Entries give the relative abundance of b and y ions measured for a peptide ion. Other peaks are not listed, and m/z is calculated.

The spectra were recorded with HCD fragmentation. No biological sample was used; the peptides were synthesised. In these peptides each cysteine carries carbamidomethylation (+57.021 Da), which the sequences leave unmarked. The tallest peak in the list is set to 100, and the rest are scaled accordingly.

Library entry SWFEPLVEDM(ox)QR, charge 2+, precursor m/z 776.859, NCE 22
(175.119 | 1) = y1
(274.119 | 48) = b2
(421.187 | 28) = b3
(450.213 | 2) = y3
(502.247 | 34) = y8++
(550.230 | 35) = b4
(565.240 | 6) = y4
(566.769 | 7) = y9++
(640.303 | 14) = y10++
(647.282 | 1) = b5
(694.282 | 21) = y5
(733.343 | 1) = y11++
(760.366 | 4) = b6
(793.351 | 9) = y6
(859.435 | 7) = b7
(906.435 | 3) = y7
(988.477 | 2) = b8
(1003.488 | 100) = y8
(1132.530 | 18) = y9
(1279.599 | 19) = y10

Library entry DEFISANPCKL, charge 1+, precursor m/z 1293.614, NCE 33
(245.077 | 22) = b2
(260.197 | 25) = y2
(392.145 | 40) = b3
(420.228 | 14) = y3
(505.229 | 10) = b4
(517.280 | 100) = y4
(592.261 | 5) = b5
(631.323 | 21) = y5
(663.298 | 4) = b6
(702.360 | 10) = y6
(777.341 | 3) = b7
(789.392 | 15) = y7
(874.394 | 1) = b8
(902.476 | 4) = y8
(1049.545 | 4) = y9
(1178.587 | 3) = y10

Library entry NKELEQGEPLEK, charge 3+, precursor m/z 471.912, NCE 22
(147.113 | 7) = y1
(243.145 | 7) = b2
(243.650 | 24) = y4++
(276.155 | 7) = y2
(307.661 | 20) = b5++
(336.682 | 3) = y6++
(371.690 | 20) = b6++
(372.188 | 14) = b3
(389.239 | 3) = y3
(400.201 | 6) = b7++
(400.711 | 22) = y7++
(464.722 | 9) = b8++
(465.232 | 7) = y8++
(485.272 | 24) = b4
(486.292 | 100) = y4
(513.249 | 2) = b9++
(586.296 | 3) = y10++
(614.314 | 34) = b5
(615.335 | 16) = y5
(650.343 | 8) = y11++
(672.356 | 75) = y6
(742.373 | 5) = b6
(799.394 | 4) = b7
(800.415 | 17) = y7
(928.437 | 3) = b8
(929.457 | 2) = y8

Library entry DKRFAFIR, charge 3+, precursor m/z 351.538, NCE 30
(175.119 | 50) = y1
(200.619 | 4) = b3++
(218.139 | 8) = y3++
(274.153 | 2) = b4++
(288.203 | 76) = y2
(309.672 | 3) = b5++
(383.206 | 9) = b6++
(400.230 | 11) = b3
(405.243 | 81) = y6++
(435.271 | 100) = y3
(469.290 | 41) = y7++
(506.309 | 34) = y4
(547.299 | 3) = b4
(618.336 | 5) = b5
(653.377 | 19) = y5
(765.404 | 3) = b6

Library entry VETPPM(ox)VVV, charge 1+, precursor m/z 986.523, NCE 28
(229.118 | 1) = b2
(330.166 | 2) = b3
(524.271 | 3) = b5
(560.311 | 8) = y5
(657.364 | 100) = y6
(671.307 | 5) = b6
(758.412 | 20) = y7
(770.375 | 15) = b7
(869.444 | 12) = b8

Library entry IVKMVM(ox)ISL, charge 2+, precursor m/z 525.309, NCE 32
(132.102 | 23) = y1
(213.160 | 13) = b2
(219.134 | 32) = y2
(359.703 | 12) = b6++
(459.761 | 4) = b8++
(468.766 | 2) = y8++
(472.295 | 5) = b4
(571.364 | 6) = b5
(718.399 | 21) = b6
(831.483 | 6) = b7
(837.457 | 12) = y7
(918.515 | 7) = b8
(936.526 | 100) = y8

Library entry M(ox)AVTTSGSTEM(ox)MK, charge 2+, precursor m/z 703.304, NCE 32
(147.113 | 8) = y1
(219.080 | 100) = b2
(318.148 | 95) = b3
(419.196 | 10) = b4
(425.189 | 15) = y3
(554.231 | 3) = y4
(655.279 | 7) = y5
(742.311 | 4) = y6
(751.329 | 4) = b8
(799.332 | 24) = y7
(886.365 | 37) = y8
(987.412 | 33) = y9
(1088.460 | 79) = y10
(1187.528 | 21) = y11

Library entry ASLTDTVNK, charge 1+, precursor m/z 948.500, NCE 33
(147.113 | 11) = y1
(159.076 | 5) = b2
(261.156 | 100) = y2
(272.160 | 17) = b3
(360.224 | 38) = y3
(373.208 | 36) = b4
(461.272 | 57) = y4
(488.235 | 17) = b5
(576.299 | 26) = y5
(589.283 | 34) = b6
(677.346 | 25) = y6
(688.351 | 7) = b7
(790.430 | 9) = y7
(877.463 | 8) = y8

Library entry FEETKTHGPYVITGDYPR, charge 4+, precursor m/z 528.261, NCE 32
(175.119 | 11) = y1
(218.121 | 2) = y3++
(272.172 | 28) = y2
(277.118 | 46) = b2
(354.669 | 9) = y6++
(406.161 | 9) = b3
(435.235 | 66) = y3
(465.719 | 3) = b8++
(507.209 | 1) = b4
(514.246 | 3) = b9++
(550.262 | 26) = y4
(595.777 | 29) = b10++
(607.283 | 92) = y5
(645.312 | 45) = b11++
(687.844 | 8) = y12++
(701.854 | 7) = b12++
(708.331 | 100) = y6
(821.415 | 9) = y7
(838.402 | 1) = b15++
(873.410 | 3) = b7
(930.432 | 4) = b8
(1190.548 | 3) = b10
(1289.616 | 3) = b11

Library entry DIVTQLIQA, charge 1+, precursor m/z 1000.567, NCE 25
(218.114 | 2) = y2
(229.118 | 3) = b2
(328.187 | 8) = b3
(331.198 | 2) = y3
(429.234 | 4) = b4
(444.282 | 4) = y4
(557.293 | 20) = b5
(572.340 | 7) = y5
(670.377 | 100) = b6
(673.388 | 9) = y6
(772.456 | 2) = y7
(783.461 | 81) = b7
(911.520 | 16) = b8

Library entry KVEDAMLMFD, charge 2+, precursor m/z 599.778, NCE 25
(134.045 | 5) = y1
(281.113 | 92) = y2
(357.213 | 2) = b3
(394.205 | 8) = b7++
(412.154 | 13) = y3
(459.725 | 10) = b8++
(472.240 | 2) = b4
(525.238 | 4) = y4
(533.259 | 6) = b9++
(543.277 | 4) = b5
(656.278 | 2) = y5
(674.318 | 12) = b6
(787.402 | 44) = b7
(918.442 | 100) = b8
(1065.511 | 4) = b9